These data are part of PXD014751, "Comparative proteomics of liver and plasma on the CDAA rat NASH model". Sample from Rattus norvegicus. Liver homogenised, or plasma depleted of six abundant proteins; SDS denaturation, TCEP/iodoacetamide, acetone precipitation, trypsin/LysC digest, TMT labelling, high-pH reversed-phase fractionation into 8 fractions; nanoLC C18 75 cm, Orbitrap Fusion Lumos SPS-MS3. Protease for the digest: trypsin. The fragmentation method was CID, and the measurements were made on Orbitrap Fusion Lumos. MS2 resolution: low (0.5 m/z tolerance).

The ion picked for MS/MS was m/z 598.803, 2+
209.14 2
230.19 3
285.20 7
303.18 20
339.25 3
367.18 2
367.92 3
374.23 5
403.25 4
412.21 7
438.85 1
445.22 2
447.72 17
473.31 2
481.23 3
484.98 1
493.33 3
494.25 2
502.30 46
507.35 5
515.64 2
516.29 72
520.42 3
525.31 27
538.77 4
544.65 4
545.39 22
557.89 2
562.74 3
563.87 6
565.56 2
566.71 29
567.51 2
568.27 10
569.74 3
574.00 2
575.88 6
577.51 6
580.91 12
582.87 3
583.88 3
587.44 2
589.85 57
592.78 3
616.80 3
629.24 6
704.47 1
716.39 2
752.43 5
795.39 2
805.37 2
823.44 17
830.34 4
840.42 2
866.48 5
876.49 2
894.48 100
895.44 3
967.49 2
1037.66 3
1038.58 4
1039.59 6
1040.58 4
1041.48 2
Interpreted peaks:
ion	m/z
y(2)-H2O	285.20
y(2)	303.18
a(1)	339.25
y(3)	374.23
y(4)	445.22
b(7)^2	447.72
b(2)	481.23
b(8)^2	516.29
b(3)	568.27
prec-H2O^2	589.85
y(6)	629.24
b(5)	752.43
b(6)-H2O	805.37
b(6)	823.44
y(8)	830.34
a(7)	866.48
b(7)-H2O	876.49
b(7)	894.48
b(7) isotope	895.44
Top hit: (tmt)-HNSPSAAHF
How sure: secure
Modified residues: a TMT 6/10/11-plex tag on the N-terminus
Molecular formula: C50[13C]4H78N15[15N]O15
Explained intensity: 57%
Measured neutral mass: 1195.591 Da
Peptide ends: one end was not made by the enzyme